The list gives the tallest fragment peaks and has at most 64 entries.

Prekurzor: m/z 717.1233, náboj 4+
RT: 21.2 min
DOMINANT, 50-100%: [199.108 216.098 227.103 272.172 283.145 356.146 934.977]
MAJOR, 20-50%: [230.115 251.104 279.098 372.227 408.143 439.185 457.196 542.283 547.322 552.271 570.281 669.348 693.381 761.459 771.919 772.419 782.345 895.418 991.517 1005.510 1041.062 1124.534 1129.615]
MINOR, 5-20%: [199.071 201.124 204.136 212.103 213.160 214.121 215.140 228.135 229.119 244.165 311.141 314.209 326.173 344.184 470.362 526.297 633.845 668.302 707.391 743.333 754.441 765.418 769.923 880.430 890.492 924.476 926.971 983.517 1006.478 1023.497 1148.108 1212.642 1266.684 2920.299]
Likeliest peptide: SQPEETLVLPNDEHNRTLVANVHPR [0.90]
Modified residues: none
Chemical formula: C122H197N39O41
Theoretical neutral mass: 2864.4529 Da
Mass error: +3.9 ppm
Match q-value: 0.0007
Protein match: Putative Mercuric reductase (NITMOv2_1011, A0A0K2G917)
Measured neutral mass: 2864.464 Da
Matched peaks: 199.07: b2-NH3 | 216.10: b2 | 272.17: y2 | 314.21: int. TLV | 326.17: int. ETL-H2O | 344.18: int. ETL | 356.15: int. PEE | 457.20: int. PEET | 570.28: int. PEETL | 669.35: int. PEETLV | 693.38: y6 | 707.39: y12(2+) | 771.92: y13(2+) | 772.42: y13(2+) iso1 | 934.98: y16(2+) | 991.52: y17(2+) | 1041.06: y18(2+) | 1148.11: y20(2+) | 1212.64: y21(2+)

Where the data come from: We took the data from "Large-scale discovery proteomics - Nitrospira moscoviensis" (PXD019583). Taxonomy: Nitrospira moscoviensis. Recorded for this sample: strain: M-1; genome: NZ_CP011801.1; material: cells; medium: NOB mineral salts medium with nitrite; setting: membrane bioreactor, steady state; extract: membrane protein fraction (DDM solubilised). Peptides were generated by digestion with trypsin. Source instrument: Q Exactive.